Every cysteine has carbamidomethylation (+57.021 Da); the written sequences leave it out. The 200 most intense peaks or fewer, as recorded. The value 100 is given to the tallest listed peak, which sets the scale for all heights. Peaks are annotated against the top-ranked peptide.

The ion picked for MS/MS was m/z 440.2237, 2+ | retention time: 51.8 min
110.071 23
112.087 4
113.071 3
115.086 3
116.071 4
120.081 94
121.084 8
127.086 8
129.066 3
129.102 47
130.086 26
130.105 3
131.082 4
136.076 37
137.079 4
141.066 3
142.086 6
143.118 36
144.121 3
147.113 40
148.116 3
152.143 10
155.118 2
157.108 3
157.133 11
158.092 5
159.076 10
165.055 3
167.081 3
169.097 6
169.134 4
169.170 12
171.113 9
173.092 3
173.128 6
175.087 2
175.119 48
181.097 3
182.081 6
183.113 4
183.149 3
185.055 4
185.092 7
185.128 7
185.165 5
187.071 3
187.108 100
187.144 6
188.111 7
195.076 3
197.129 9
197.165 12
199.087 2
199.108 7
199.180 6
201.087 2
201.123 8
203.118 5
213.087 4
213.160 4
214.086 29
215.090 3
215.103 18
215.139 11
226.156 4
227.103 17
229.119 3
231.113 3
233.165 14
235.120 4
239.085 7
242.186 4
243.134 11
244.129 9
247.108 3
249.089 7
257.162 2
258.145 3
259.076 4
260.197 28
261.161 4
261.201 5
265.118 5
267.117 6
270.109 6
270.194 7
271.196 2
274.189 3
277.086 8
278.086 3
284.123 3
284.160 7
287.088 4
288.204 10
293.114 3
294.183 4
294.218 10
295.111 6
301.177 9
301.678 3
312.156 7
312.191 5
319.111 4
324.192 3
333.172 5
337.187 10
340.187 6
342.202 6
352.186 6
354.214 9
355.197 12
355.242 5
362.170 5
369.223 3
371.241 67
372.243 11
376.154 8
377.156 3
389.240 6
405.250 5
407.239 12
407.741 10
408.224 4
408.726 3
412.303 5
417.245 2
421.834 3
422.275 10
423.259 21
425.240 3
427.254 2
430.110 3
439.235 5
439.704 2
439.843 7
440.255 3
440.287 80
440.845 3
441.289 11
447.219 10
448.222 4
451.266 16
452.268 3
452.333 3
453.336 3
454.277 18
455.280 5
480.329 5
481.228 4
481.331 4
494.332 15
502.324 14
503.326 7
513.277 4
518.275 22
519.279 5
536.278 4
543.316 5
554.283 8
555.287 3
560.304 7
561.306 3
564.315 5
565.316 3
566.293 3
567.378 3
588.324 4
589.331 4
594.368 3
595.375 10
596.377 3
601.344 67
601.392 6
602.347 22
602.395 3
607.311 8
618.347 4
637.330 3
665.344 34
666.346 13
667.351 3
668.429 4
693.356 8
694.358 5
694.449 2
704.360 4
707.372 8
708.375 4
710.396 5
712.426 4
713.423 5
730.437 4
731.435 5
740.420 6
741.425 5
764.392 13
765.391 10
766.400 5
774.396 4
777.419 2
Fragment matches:
y(1) +R	175.119
y(2) +V	274.189
y(3) +P	371.241
y(4) +M[+15.9949]	518.275
y(5) +F	665.344
y(5)(2+)	333.172
b(2) +DV	215.103
b(3) +F	362.170
y(1)-H2O	157.108
y(1)-NH3	158.092
y(2)-NH3	257.162
y(3)-NH3	354.214
y(4)-CH4SO	454.277
y(5)-CH4SO	601.344
y(5)-CH4SO(2+)	301.177
a(2)	187.108
precursor-CH4SO(2+)	408.224
imm. R-NH3	112.087
imm. F	120.081
imm. F isotope	121.084
a(2) isotope	188.111
y(5)-CH4SO(2+) isotope	301.678
y(3) isotope	372.243
precursor-CH4SO(2+) isotope	408.726
y(4)-CH4SO isotope	455.280
y(4) isotope	519.279
y(5)-CH4SO isotope	602.347
y(5) isotope	666.346
y(5) 2nd isotope	667.351
Putative peptide: DVFM[+15.9949]PVR
Confidence: 95%
Mods: oxidation on M4
Elemental formula: C39H62N10O11S
Error: +0.9 ppm
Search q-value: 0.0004
Order not shown by the fragments: D1-V2

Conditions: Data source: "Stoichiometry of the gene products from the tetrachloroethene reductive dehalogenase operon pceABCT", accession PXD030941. Derived from Dehalobacter restrictus. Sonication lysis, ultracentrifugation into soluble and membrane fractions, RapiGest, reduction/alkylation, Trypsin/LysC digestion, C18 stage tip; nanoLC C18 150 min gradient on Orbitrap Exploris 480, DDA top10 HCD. Enzyme used for proteolysis: trypsin. Fragment spectra were generated by HCD and measured on Orbitrap Exploris 480.